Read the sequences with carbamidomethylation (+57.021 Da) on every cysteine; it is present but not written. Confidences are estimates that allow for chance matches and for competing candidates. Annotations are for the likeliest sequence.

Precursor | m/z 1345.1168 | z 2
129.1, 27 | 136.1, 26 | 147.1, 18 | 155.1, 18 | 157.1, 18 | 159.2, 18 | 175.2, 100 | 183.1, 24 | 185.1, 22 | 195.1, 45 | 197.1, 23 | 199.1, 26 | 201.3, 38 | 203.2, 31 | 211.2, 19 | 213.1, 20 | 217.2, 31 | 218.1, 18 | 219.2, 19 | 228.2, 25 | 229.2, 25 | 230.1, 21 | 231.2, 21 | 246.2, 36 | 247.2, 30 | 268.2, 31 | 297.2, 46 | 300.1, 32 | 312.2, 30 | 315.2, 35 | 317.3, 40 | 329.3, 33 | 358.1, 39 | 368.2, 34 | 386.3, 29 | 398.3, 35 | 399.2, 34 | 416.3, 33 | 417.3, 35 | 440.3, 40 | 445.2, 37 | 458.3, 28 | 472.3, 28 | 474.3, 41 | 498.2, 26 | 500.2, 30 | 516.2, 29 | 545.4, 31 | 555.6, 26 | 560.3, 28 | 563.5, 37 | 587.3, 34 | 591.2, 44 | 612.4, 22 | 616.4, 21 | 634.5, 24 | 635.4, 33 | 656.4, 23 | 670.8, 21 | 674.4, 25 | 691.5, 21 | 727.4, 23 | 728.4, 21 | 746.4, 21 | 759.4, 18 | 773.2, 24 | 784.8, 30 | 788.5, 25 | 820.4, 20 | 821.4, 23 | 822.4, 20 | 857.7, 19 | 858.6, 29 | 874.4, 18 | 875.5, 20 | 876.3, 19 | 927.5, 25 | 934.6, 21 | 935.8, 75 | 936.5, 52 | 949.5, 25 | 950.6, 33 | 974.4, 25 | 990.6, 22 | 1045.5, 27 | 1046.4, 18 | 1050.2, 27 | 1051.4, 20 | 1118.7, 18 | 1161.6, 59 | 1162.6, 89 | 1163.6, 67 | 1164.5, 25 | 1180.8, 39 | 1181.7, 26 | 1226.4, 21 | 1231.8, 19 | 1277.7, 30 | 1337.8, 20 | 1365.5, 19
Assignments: y1 +R (175.2), y2 +A (246.2), y3 +A (317.3), y4 +V (416.3), y5 +F (563.5), y6 +A (634.5), y8 +GE (820.4), y9 +E (949.5), y11 +PD (1161.6), y20^2 (1050.2), y1-H2O (157.1), y2-H2O (228.2), y4-H2O (398.3), y5-H2O (545.4), y6-H2O (616.4), b4-H2O (445.2), b5-H2O (516.2), b9-H2O (874.4), a2 (219.2), b2-H2O or y2-NH3 (229.2), y7-NH3 or b8-NH3 (746.4)
Sequence: VFSEAGATEVFSTSDPDEGEAFVAAR, probability 90%
Mods: none; Chemical formula: C117H173N29O44; Monoisotopic mass: 2688.2191 Da; Precursor mass error: -0.0 ppm; Matched intensity: 23%; From protein: Glycolate oxidase FAD-linked subunit (MSMEI_4909, I7FRG0); Position in protein: 296-321; Organism: Mycolicibacterium smegmatis; Neutral mass: 2688.219 Da; Order taken from the database: V1-G6, A7-D15, P16-D17, G19-E20

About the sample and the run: The sample comes from Mycolicibacterium smegmatis. Sample details: material: whole cells; medium: Middlebrook 7H9; time: mid-exponential phase (OD600 0.8); genotype: wild type. Digestion protease: trypsin. Measurements were performed with Orbitrap Fusion as the instrument. Expect fragment mass errors of up to 0.5 m/z.